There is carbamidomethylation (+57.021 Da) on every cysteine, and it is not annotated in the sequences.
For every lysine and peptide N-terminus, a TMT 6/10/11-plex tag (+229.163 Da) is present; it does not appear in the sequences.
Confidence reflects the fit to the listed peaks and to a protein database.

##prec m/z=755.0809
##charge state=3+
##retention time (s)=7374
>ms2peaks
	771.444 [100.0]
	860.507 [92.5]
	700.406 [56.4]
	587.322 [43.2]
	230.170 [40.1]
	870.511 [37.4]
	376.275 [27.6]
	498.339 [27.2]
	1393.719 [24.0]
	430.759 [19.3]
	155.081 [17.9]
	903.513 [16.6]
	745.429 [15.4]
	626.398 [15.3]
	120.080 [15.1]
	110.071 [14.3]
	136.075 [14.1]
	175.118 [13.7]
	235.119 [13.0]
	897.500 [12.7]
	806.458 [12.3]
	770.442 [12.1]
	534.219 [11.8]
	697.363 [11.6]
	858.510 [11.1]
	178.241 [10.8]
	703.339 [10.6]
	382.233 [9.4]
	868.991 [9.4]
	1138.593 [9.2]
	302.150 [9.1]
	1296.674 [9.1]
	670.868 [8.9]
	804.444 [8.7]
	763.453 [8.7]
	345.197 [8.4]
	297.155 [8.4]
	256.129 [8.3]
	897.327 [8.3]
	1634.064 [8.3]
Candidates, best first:
- DLELAVPGTYDPHQPIIR | confident
Modified residues: only the fixed ones | Calculated mass: 2262.2211 Da | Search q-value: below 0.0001 | Measured neutral mass: 2262.221 Da | Order not shown by the fragments: L2-E3, G8-T9, Y10-D11, P15-I17
Matched peaks:
b5: 771.444
y7: 860.507
b4: 700.406
b3: 587.322
intact tag: 230.170
b6: 870.511
y4: 498.339
y12: 1393.719
y7(2+): 430.759
internal PG: 155.081
y5: 626.398
imm. H: 110.071
imm. Y: 136.075
y1: 175.118
internal PH: 235.119
internal PGTYD: 534.219
y12(2+): 697.363
y6(2+): 382.233
y9: 1138.593
y11: 1296.674
y6: 763.453
b1: 345.197
internal PGT: 256.129

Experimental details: The material is from Felis catus. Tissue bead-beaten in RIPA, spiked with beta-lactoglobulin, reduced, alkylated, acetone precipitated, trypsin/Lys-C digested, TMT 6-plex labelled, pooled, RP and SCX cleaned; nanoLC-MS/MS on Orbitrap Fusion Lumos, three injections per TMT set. The sample: material: kidney cortex. The enzyme used for digestion was trypsin. The spectra were recorded on Orbitrap Fusion Lumos.